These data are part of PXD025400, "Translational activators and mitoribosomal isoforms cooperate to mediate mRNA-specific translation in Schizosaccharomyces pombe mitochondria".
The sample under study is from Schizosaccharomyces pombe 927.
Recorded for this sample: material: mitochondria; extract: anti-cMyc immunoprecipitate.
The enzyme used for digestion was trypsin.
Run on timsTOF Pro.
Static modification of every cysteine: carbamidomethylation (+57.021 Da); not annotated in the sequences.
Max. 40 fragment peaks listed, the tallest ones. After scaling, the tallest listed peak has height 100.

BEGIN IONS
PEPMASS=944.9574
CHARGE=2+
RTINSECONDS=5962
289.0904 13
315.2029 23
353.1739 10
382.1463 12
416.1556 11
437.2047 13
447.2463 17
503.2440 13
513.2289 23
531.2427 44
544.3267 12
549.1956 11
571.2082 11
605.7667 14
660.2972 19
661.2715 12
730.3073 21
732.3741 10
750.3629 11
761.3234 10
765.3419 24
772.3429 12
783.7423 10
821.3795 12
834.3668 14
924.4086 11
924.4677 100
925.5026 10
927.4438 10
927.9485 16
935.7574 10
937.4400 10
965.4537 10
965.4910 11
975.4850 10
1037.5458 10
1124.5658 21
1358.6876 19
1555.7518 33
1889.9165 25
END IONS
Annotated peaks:
- y8, 924.4677
- b5, 531.2427
- b7, 765.3419
- b5-H2O, 513.2289
- y3, 315.2029
- y10, 1124.5658
- b6-H2O, 660.2972
- y12, 1358.6876
- b8-H2O, 834.3668
- a5, 503.2440
- b6-NH3, 661.2715
- y9, 1037.5458
- b9, 965.4537
Hits: {"SLSNEFSSLPFSFMPAK": "90%"}
Monoisotopic mass: 1887.9077 Da | Bonds covered: 5 of 16 | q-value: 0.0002 | From protein: Thioredoxin domain-containing protein C13F5.05, mitochondrial (SPAC13F5.05, O13704) | Residues: 183-199